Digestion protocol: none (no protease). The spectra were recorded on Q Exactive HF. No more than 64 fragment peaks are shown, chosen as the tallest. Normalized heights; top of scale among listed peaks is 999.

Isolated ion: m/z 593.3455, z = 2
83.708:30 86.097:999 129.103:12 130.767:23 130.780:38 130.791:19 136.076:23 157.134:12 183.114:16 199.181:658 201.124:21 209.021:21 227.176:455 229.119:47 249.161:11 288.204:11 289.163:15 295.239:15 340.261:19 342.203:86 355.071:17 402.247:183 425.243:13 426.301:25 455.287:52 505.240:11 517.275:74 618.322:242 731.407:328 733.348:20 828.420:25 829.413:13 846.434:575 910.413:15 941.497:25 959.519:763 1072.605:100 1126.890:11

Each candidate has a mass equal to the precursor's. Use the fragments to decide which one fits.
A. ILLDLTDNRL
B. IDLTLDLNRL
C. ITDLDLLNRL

A, peptide ILLDLTDNRL. Ion matches (b and y): 11 for A, 5 for B and 3 for C.

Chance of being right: 99%
Assigned peaks: immonium L/I at 86.097, y_8+ at 959.519, a_2+ at 199.181, y_7+ at 846.434, b_2+ at 227.176, y_6+ at 731.407, y_5+ at 618.322, y_3+ at 402.247, y_9+ at 1072.605, int LLD at 342.203, y_4+ at 517.275, b_4+ at 455.287, int LD at 229.119, y_7-H2O+ at 828.420, int LD-CO at 201.124, b_3+ at 340.261, y_7-NH3+ at 829.413, y_2+ at 288.204